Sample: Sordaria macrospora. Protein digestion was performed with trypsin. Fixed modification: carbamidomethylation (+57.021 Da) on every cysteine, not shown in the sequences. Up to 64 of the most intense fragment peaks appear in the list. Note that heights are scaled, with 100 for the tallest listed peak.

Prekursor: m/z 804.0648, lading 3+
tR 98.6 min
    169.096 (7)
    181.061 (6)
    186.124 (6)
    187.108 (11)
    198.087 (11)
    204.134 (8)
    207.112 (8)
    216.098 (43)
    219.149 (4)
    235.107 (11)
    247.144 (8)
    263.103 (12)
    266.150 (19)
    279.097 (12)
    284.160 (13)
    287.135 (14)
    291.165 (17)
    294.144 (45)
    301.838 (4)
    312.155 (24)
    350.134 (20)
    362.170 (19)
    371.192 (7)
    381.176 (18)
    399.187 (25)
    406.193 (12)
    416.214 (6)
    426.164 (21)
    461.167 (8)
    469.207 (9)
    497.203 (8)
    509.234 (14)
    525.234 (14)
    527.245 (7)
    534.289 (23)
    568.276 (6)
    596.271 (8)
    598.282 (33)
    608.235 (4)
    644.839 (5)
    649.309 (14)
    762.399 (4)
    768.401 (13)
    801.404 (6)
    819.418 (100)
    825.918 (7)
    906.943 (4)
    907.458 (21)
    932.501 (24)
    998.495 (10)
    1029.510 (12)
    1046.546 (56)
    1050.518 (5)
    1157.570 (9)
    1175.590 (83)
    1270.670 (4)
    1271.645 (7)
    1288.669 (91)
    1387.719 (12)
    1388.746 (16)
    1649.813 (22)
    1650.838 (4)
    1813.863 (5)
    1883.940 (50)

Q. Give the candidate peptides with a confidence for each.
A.
- (-17.03)-QTVSQAYDFVIENIGLDKDSGK | 99%

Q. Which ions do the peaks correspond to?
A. 186.124 y2-H2O+; 187.108 y2-NH3+; 198.087 SQ-H2O internal; 204.134 y2+; 207.112 AY-CO internal; 216.098 SQ internal; 219.149 FV-CO internal; 235.107 AY internal; 247.144 FV internal; 263.103 DF internal; 279.097 YD internal; 284.160 a3+; 287.135 SQA internal; 291.165 y3+; 294.144 b3-H2O+; 312.155 b3+; 350.134 AYD internal; 362.170 DFV internal; 371.192 a4+; 381.176 b4-H2O+; 399.187 b4+; 406.193 y4+; 416.214 TVSQ internal; 426.164 YDF internal; 497.203 AYDF internal; 509.234 b5-H2O+; 525.234 YDFV internal; 527.245 b5+; 534.289 y5+; 598.282 b6+; 644.839 y12++; 649.309 y6+; 762.399 y7+; 801.404 y8-H2O+; 819.418 y8+; 906.943 y16++; 932.501 y9+; 1029.510 y10-NH3+; 1046.546 y10+; 1157.570 y11-H2O+; 1175.590 y11+; 1270.670 y12-H2O+; 1271.645 y12-NH3+; 1288.669 y12+; 1883.940 y17+

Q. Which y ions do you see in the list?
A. y2, y3, y4, y5, y6, y7, y8, y9, y10, y11, y12, y16 and y17.

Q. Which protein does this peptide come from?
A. mRNA 3'-end-processing protein RNA14 (SMACR_08606, A0A8S8ZT32), residues 342 to 363.

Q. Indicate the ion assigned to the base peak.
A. Assignment for m/z 819.418: y8+, i.e. the last 8 residues (GLDKDSGK), charge 1+.